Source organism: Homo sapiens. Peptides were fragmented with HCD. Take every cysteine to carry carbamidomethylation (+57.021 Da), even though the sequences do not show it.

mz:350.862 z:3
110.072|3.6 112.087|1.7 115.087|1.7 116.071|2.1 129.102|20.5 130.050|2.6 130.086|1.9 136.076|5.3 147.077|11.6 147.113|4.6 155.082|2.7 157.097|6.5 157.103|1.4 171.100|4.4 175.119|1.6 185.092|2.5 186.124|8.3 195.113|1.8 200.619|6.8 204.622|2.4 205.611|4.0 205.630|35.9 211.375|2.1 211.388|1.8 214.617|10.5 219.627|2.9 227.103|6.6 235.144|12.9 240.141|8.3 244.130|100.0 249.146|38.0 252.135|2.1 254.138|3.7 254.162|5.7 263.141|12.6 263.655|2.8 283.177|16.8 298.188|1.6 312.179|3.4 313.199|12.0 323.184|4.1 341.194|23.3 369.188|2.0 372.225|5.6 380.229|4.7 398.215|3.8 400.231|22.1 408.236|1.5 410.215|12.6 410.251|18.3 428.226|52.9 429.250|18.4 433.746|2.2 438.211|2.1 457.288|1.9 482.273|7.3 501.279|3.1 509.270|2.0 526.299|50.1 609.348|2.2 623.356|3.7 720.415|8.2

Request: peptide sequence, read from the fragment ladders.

The neutral mass calculated from the precursor m/z 350.862 and charge 3+ is 1049.564 Da.

y ladder as read from the C-terminus, with water plus a proton (19.018) as the base:
y1 147.077: +128.059 = Q
y2 244.130: +97.053 = P
y3 372.225: +128.095 = K
y4 429.250: +57.025 = G
y5 526.299: +97.049 = P
y6 623.356: +97.057 = P
Taking the last y ion from MH+ leaves 427.22 = residues not identified by this step

Beginning at a proton (1.007), read the b ions from the N-terminus:
b2 185.092: +184.085 = a gap that fits P + S (order open)
b3 341.194: +156.102 = R
b4 428.226: +87.032 = S

That gives [184.085 Da]RSPPGKPQ; these steps do not settle the rest.

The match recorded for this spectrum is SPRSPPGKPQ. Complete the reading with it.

Gap 184.085 -> SP (184.085)
Total: 1049.562 Da calculated, 1049.564 Da from the precursor.

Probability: 99%
Peak identities: [(147.077, "y(1)"), (244.130, "y(2)"), (372.225, "y(3)"), (429.250, "y(4)"), (526.299, "y(5)"), (263.655, "y(5)(2+)"), (623.356, "y(6)"), (312.179, "y(6)(2+)"), (433.746, "y(8)(2+)"), (482.273, "y(9)(2+)"), (185.092, "b(2)"), (341.194, "b(3)"), (171.100, "b(3)(2+)"), (428.226, "b(4)"), (214.617, "b(4)(2+)"), (263.141, "b(5)(2+)"), (130.050, "y(1)-NH3"), (227.103, "y(2)-NH3"), (509.270, "y(5)-NH3"), (323.184, "b(3)-H2O"), (410.215, "b(4)-H2O"), (205.611, "b(4)-H2O(2+)"), (254.138, "b(5)-H2O(2+)"), (157.097, "a(2)"), (313.199, "a(3)"), (400.231, "a(4)"), (155.082, "int PG"), (186.124, "int GK"), (195.113, "int PP"), (252.135, "int PPG"), (254.162, "int PR"), (283.177, "int PGK"), (380.229, "int PPGK"), (112.087, "immonium R-NH3")]